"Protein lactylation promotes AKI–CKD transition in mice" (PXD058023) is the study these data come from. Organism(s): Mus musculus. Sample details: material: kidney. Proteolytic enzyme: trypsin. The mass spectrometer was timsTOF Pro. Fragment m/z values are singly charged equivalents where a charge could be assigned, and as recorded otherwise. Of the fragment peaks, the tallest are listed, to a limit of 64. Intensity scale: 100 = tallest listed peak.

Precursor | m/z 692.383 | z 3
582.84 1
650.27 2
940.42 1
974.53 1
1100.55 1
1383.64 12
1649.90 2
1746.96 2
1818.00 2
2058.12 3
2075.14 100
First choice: KEAPPMEKPEVVK[hydroxyisobutyryl]THLR [doubtful]
Observed mass: 2074.127 Da
Ion assignments: {"y9²⁺": 582.84, "y13": 1649.90, "y14": 1746.96, "y15": 1818.00, "p": 2075.14}